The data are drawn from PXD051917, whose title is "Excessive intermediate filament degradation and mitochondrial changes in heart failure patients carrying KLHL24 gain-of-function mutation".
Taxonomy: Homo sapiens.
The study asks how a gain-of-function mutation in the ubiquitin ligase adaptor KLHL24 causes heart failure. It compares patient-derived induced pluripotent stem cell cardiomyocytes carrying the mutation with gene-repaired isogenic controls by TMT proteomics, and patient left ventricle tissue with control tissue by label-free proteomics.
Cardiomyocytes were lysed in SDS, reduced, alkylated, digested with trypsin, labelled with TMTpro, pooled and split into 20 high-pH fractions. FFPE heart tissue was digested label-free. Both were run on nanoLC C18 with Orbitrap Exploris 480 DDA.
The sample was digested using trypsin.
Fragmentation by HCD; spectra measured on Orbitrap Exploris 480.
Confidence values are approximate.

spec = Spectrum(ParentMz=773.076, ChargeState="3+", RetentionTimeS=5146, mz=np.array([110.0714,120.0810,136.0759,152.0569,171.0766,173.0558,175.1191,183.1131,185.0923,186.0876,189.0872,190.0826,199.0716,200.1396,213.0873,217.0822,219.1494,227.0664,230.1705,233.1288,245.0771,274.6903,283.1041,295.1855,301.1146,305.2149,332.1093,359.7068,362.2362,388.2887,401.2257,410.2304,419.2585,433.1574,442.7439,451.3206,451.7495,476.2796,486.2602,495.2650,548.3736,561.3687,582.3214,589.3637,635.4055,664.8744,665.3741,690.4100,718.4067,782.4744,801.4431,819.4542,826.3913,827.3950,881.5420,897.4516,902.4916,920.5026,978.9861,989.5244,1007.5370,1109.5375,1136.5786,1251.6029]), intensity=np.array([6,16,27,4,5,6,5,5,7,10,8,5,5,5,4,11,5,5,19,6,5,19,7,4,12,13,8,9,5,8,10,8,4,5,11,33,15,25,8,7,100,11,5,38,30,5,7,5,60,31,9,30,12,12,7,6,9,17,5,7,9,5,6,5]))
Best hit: [TMTpro]-GNIETTSEDGQVFSPK[TMTpro], confident
Modified residues: a TMTpro tag on the N-terminus and a TMTpro tag on K16
Calculated monoisotopic mass: 2316.2095 Da
Share of listed intensity explained: 71%
Bonds covered: 14 of 15
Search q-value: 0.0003
Protein: Zinc finger CCCH domain-containing protein 13 (ZC3H13, Q5T200)
Taxon: Homo sapiens
Precursor neutral mass: 2316.206 Da
Order taken from the database: G10-Q11
Explained peaks:
120.0810: immonium F
171.0766: int. TS-H2O
173.0558: int. DG
185.0923: int. SP
186.0876: int. GQ
189.0872: int. TS
199.0716: int. SE-H2O
217.0822: int. SE
227.0664: int. ED-H2O
245.0771: int. ED
274.6903: y2++
301.1146: int. DGQ
305.2149: cleaved tag
332.1093: int. SED
362.2362: b1
433.1574: int. TSED
451.3206: y1
476.2796: b2
548.3736: y2
561.3687: a3
582.3214: y8-H2O++
589.3637: b3
635.4055: y3
690.4100: a4
718.4067: b4
782.4744: y4
801.4431: b5-H2O
819.4542: b5
881.5420: y5
902.4916: b6-H2O
920.5026: b6
989.5244: b7-H2O
1007.5370: b7
1136.5786: b8
1251.6029: b9